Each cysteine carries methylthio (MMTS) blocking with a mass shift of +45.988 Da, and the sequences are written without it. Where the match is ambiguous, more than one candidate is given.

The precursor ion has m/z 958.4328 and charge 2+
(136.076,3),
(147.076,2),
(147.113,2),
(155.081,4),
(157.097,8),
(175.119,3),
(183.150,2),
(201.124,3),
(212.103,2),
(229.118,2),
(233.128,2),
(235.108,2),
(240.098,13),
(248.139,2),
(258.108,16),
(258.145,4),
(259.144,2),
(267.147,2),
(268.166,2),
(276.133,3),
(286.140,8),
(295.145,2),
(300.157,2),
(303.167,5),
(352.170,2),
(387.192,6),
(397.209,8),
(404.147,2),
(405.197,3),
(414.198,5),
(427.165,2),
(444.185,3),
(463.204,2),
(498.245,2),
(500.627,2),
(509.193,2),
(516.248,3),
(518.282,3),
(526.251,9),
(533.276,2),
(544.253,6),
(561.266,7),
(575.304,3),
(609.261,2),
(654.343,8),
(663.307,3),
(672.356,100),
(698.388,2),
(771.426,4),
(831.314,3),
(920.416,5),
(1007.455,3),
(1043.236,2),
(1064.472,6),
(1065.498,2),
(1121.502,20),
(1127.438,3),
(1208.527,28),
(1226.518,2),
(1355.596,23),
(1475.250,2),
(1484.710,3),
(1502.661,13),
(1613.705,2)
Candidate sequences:
#1 GVEQFFSGGSCVPGLEEK (prob. 0.99)
Monoisotopic mass: 1914.8492 Da; Error: +1.0 ppm; Matched intensity: 83%; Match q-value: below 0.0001; Order not shown by the fragments: G1-V2
Assigned peaks:
y1 147.113
int PG 155.081
b2 157.097
int VE-CO 201.124
int VE 229.118
int FS 235.108
int EQ-H2O 240.098
int QF-CO 248.139
int EQ 258.108
a3 258.145
int FF-CO 267.147
int PGL 268.166
int QF 276.133
b3 286.140
int FF 295.145
int GLE 300.157
y3-H2O 387.192
int PGLE 397.209
y3 405.197
b4 414.198
y4 518.282
int PGLEE 526.251
b5 561.266
y5 575.304
y6-H2O 654.343
y6 672.356
y7 771.426
y8 920.416
y9 1007.455
y10 1064.472
y11 1121.502
b11-H2O 1127.438
y12 1208.527
y13 1355.596
y14 1502.661
y15-NH3 1613.705

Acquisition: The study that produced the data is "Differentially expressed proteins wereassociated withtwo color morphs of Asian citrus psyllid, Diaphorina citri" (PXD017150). The sample derives from Diaphorina citri. enzyme=trypsin. Acquired on Q Exactive.